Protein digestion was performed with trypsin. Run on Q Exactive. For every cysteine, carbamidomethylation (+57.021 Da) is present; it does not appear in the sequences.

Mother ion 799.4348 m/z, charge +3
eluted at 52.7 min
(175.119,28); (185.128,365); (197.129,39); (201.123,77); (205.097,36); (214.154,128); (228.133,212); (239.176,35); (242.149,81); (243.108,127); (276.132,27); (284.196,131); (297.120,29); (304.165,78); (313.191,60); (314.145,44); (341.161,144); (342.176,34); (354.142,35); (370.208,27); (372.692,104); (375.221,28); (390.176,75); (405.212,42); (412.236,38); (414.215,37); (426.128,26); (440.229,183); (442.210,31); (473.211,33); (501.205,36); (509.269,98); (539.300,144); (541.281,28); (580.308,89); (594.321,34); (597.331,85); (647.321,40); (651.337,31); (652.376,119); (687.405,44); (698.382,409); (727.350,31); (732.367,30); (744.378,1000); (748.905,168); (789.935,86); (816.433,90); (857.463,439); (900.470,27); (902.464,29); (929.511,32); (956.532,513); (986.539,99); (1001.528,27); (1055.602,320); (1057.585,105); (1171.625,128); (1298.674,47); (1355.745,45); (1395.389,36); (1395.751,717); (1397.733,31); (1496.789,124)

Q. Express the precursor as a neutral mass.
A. A neutral mass of 2395.283 Da follows from (m/z − 1.00728) × 3.

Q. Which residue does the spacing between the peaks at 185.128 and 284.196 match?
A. The difference is 99.068, which corresponds to valine (V), residue mass 99.068.

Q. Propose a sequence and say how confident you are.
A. ALVQNAGFVTPGWVVLPHSTFR
Confidence in the match: 0.99

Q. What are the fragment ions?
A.
y1	175.119
b2	185.128
int VT	201.123
int GF	205.097
int VQ	228.133
int QN	243.108
int AGF	276.132
b3	284.196
int GFV	304.165
int QNA	314.145
int PGW	341.161
int VQN	342.176
y6++	372.692
int NAGF	390.176
int GFVT	405.212
int PGWV	440.229
int TPGW	442.210
int HSTF	473.211
b5-NH3	509.269
int PGWVV	539.300
b6-NH3	580.308
b6	597.331
y5	647.321
int PGWVVL	652.376
y12++	698.382
y6-NH3	727.350
y6	744.378
y13++	748.905
y14-NH3++	789.935
y7	857.463
y16++	900.470
y8	956.532
b10	1001.528
y9	1055.602
y12	1395.751
y13	1496.789
Probably co-isolated: QIAINAGLEGGVVVEK [z=2] - b2 242.149, y3 375.221, y7 687.405, y11 1057.585, y12 1171.625, y14 1355.745